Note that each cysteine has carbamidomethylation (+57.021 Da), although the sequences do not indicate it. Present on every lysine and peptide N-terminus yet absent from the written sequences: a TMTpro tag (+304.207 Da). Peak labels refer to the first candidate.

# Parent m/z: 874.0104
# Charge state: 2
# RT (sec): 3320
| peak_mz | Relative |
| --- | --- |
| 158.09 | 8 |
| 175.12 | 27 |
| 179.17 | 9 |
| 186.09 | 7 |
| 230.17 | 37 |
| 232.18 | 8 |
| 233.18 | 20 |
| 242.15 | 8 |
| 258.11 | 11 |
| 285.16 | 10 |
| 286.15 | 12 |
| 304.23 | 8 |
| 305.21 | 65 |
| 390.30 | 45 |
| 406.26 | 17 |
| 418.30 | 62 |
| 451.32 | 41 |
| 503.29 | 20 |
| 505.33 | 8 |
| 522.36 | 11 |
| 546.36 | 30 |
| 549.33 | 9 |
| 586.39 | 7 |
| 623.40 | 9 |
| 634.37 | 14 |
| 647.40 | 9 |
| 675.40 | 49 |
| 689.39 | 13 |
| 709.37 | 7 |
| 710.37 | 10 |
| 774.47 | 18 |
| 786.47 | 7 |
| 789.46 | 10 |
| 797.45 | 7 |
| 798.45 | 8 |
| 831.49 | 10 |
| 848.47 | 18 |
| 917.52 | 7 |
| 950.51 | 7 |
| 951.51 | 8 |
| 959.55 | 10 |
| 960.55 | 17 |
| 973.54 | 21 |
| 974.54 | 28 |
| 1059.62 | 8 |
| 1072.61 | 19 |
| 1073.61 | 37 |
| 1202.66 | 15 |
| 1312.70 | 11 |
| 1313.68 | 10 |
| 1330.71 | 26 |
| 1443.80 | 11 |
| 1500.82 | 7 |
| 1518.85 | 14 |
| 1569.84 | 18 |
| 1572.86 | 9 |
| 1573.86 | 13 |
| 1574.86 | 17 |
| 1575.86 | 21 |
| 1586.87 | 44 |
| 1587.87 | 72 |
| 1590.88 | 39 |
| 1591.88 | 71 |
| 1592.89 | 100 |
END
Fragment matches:
- 175.12: y1 +R
- 503.29: y4 +SLQ
- 689.39: y6 +SV
- 973.54: y9 +GQV
- 1072.61: y10 +V
- 418.30: b1 +L
- 546.36: b2 +Q
- 675.40: b3 +E
- 774.47: b4 +V
- 831.49: b5 +G
- 959.55: b6 +Q
- 158.09: y1-NH3
- 286.15: y2-NH3
- 390.30: a1
- 647.40: a3
- 285.16: int. VGQ
- 305.21: tag ion
Peptide call: LQEVGQVSVSLQR
Confidence in the match: 90%
Chemical formula: C69[13C]7H132N20[15N]2O24
Measured neutral mass: 1746.006 Da

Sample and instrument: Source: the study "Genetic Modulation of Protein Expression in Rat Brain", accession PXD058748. Taxonomy: Rattus norvegicus. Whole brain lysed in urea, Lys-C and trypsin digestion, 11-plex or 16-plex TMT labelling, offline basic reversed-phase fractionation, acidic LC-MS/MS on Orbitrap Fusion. Sample details: material: whole brain. The protease used was trypsin. These are HCD spectra acquired on Orbitrap Fusion.